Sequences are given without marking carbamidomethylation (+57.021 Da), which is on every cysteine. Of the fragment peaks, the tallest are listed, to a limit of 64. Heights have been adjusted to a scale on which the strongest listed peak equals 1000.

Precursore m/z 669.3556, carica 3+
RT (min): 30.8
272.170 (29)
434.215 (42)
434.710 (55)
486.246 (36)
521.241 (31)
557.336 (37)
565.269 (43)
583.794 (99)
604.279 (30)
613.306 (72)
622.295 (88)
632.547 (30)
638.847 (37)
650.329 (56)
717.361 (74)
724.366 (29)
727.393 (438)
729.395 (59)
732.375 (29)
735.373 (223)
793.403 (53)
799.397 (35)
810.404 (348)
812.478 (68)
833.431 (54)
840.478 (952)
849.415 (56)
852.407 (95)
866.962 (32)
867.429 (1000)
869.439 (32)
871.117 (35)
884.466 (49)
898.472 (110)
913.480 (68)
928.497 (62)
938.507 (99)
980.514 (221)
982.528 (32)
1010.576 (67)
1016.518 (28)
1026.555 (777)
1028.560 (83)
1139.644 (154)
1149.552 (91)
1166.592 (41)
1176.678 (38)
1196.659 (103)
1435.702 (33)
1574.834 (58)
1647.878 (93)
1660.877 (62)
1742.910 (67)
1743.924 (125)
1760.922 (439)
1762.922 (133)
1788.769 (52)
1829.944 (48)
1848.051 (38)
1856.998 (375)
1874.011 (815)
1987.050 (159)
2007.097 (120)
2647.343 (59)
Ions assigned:
ion	m/z
y(7)+	810.404
y(8)+ +G	867.429
y(8)++	434.215
y(9)+ +I	980.514
y(10)+ +W	1166.592
y(10)++	583.794
b(4)+	486.246
b(7)+ +AGL	727.393
b(8)+ +I	840.478
b(9)+ +W	1026.555
b(10)+ +I	1139.644
b(11)+ +G	1196.659
b(16)+	1760.922
b(17)+ +I	1874.011
y(8)-H2O+	849.415
y(10)-NH3+	1149.552
b(12)-NH3++	638.847
b(16)-H2O+	1742.910
b(16)-NH3+	1743.924
b(17)-NH3+	1856.998
b(17)-H2O++	928.497
a(8)+	812.478
int(PTHQT)	565.269
Sequence: KVEEAGLIWIGPTHQTIN
Estimated confidence: probable
Formula: C91H144N24O27; Theoretical neutral mass: 2005.0633 Da; Error: -9.1 ppm; Explained intensity: 71%; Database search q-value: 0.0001; From protein: Pyruvate carboxylase (PDIGIT_LOCUS14674, A0A9W4UVI6); Taxon: Periconia digitata; Cleavage: one end was not made by the enzyme

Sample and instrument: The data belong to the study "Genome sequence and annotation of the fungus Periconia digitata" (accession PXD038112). Sample from Periconia digitata. Conditions of this sample: strain: Y3 (CNCM I-4278); material: mycelium. enzyme=trypsin. Recorded on timsTOF Pro.